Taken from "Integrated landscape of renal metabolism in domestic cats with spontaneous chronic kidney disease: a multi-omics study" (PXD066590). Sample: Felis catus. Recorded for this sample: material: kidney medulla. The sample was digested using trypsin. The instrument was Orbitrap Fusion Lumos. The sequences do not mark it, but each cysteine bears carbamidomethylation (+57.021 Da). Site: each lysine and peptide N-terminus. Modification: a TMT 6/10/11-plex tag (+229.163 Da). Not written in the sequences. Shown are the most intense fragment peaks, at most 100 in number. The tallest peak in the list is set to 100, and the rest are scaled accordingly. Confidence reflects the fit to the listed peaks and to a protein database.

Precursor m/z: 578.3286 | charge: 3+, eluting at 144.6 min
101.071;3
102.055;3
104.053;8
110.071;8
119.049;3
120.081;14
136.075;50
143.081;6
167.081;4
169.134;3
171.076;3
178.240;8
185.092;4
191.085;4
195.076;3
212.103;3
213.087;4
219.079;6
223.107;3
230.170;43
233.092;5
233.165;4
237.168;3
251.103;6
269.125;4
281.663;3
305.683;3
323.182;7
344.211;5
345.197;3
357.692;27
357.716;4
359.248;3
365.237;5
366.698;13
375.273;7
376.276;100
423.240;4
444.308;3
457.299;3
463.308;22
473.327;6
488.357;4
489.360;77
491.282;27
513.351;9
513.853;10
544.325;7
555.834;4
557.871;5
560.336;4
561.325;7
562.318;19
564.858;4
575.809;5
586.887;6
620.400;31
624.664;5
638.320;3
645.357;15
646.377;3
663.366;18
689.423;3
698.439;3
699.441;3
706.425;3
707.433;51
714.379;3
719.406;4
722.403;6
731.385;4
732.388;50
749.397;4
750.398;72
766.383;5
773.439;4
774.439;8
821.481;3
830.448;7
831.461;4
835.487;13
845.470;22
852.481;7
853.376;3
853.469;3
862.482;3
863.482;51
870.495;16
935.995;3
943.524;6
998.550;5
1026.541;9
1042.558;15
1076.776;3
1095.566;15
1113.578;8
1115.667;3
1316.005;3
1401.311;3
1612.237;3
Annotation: y1 376.276, y2 489.360, y3 620.400, y4 707.433, y5 870.495, b1 344.211, b2 491.282, b3 562.318, b4 663.366, b5 750.398, b6 863.482, b7 1026.541, b8 1113.578, y1-NH3 359.248, y4-H2O 689.423, y5-H2O 852.481, y5-NH3 853.469, b4-H2O 645.357, b5-H2O 732.388, b6-H2O 845.470, b8-H2O 1095.566, a5 722.403, a6 835.487, a7 998.550, internal-SM-CO 191.085, internal-SM 219.079, internal-YS-CO 223.107, internal-YS-H2O 233.092, internal-YS 251.103, imm M 104.053, imm F 120.081, imm Y 136.075, cleaved tag 230.170
Peptide: NFATSLYSMIK [0.99]
Mods: only the fixed ones; Chemical formula: C74[13C]8H131N15[15N]2O21S; Monoisotopic mass: 1731.9635 Da; Intensity explained: 69%; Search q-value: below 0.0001; Protein match: Annexin (ANXA5, A0ABI7XV86); Position in protein: 293-303; Order taken from the database: none